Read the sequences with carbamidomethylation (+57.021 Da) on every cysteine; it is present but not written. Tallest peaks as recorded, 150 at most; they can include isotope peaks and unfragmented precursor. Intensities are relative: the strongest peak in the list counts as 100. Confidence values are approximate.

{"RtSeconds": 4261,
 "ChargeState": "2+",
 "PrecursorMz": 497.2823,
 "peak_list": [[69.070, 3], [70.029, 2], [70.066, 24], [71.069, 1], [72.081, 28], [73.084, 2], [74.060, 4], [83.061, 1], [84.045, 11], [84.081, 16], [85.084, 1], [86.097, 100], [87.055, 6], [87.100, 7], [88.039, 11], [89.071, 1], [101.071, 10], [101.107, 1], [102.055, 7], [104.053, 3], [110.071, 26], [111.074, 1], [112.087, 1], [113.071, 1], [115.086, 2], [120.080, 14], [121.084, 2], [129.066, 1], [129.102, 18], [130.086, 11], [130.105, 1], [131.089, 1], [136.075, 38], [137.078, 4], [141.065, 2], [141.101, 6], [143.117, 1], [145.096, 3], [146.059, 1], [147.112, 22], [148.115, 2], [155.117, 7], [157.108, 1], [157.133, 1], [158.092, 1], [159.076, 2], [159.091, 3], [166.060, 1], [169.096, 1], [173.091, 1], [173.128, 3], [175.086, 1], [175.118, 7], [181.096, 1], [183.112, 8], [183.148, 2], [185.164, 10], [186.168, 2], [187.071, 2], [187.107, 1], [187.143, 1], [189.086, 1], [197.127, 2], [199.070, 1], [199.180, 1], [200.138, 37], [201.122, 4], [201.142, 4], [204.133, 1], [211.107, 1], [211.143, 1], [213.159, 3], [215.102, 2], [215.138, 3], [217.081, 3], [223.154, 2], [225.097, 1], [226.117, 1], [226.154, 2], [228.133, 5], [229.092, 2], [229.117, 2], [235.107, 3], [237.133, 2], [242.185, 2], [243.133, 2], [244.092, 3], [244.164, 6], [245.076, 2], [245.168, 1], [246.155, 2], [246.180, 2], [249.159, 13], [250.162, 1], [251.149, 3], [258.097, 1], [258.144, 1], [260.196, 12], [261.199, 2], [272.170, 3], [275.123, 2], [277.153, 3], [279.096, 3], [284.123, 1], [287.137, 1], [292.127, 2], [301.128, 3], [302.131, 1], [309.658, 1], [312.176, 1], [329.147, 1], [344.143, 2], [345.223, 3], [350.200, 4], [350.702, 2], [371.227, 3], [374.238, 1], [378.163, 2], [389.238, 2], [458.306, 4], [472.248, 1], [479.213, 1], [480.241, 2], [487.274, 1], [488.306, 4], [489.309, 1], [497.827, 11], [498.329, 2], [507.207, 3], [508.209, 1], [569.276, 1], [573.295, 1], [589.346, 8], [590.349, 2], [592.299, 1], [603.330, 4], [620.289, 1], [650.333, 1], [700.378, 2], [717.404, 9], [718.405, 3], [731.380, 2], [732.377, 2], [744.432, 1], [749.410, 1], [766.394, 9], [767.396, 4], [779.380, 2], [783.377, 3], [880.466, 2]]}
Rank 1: LYQMLVAR, 99%
Formula: C45H76N12O11S
Precursor error: +2.3 ppm
Matched intensity: 37%
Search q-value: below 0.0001
Neutral mass: 992.550 Da
Order not shown by the fragments: none
Ions assigned: y1 175.118, y2 246.155, y3 345.223, y4 458.306, y5 589.346, y6 717.404, y7 880.466, b2 277.153, y1-H2O 157.108, y1-NH3 158.092, y6-NH3 700.378, b6-NH3 731.380, a2 249.159, immonium V 72.081, immonium Q-NH3 84.045, immonium L/I 86.097, immonium Q 101.071, immonium M 104.053, immonium R-NH3 112.087, immonium Y 136.075, immonium V isotope 73.084, immonium L/I isotope 87.100, immonium Y isotope 137.078, a2 isotope 250.162, y5 isotope 590.349, y6 isotope 718.405
Likely interfering peptide: NIYDVELK (2+), giving y1 147.112, b2 228.133, y2 260.196, y3 389.238, y4 488.306, y5 603.330, y6 766.394

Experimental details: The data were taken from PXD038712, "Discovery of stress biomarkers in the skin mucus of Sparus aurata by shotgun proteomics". Sample source (organism): Sparus aurata. Experimental condition: material: skin mucus; treatment: hypoxia. Protein cleavage by trypsin. Which instrument? Q Exactive.